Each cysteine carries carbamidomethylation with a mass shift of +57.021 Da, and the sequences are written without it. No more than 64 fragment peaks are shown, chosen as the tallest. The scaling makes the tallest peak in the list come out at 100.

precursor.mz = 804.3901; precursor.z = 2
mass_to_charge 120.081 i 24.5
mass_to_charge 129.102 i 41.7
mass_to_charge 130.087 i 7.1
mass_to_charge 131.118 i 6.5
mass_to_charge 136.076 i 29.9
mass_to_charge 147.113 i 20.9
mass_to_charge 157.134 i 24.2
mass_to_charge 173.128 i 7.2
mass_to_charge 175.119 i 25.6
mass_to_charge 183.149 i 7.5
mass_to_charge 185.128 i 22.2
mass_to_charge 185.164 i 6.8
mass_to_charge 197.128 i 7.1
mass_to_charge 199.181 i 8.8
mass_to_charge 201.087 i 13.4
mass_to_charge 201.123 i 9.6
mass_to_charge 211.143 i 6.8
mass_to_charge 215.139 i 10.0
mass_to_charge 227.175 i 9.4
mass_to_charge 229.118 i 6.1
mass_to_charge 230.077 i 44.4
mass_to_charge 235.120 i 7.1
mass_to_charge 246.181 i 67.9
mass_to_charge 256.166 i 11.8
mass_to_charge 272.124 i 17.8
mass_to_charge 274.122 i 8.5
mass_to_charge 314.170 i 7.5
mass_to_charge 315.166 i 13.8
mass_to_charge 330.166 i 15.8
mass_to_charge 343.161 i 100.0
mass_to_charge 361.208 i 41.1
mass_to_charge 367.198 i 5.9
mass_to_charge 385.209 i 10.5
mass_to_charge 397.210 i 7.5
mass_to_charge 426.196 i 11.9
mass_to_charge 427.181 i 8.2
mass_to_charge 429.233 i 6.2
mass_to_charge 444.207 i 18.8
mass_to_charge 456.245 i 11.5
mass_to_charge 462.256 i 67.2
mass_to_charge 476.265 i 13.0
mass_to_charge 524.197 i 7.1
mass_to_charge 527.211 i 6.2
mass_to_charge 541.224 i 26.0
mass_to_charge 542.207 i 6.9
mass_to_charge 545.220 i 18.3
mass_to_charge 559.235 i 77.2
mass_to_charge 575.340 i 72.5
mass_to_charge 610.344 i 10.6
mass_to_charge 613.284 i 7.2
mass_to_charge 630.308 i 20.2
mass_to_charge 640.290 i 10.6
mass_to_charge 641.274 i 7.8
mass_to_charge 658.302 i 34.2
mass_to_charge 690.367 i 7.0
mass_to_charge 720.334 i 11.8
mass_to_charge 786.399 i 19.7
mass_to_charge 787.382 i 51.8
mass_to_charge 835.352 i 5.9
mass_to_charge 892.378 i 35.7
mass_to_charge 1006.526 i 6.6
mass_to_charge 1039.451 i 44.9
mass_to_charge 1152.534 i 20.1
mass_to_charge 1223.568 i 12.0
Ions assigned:
* 175.119 = y1
* 476.265 = y4
* 720.334 = y6
* 892.378 = y8
* 1039.451 = y9
* 1152.534 = y10
* 1223.568 = y11
* 185.128 = b2
* 256.166 = b3
* 385.209 = b4
* 456.245 = b5
* 367.198 = b4-H2O
* 157.134 = a2
* 272.124 = internal AEA
* 314.170 = internal LAE
* 120.081 = immonium F
Peptide: ALAEALFGDEDAMVR
ID confidence: 0.99
Competing matches: none found
Modifications: none
Chemical formula: C69H110N18O24S
Precursor mass error: -0.3 ppm
Bond coverage: 9 of 14

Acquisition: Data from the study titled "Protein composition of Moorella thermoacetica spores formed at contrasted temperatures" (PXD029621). Sampled organism(s): Moorella thermoacetica ATCC 39073. Recorded for this sample: strain: ATCC 39073; material: spores; treatment: sporulation at 55 °C; medium: meat liver agar; extract: total spore protein extract. Proteolytic enzyme: trypsin. Setup: Exactive Plus, HCD.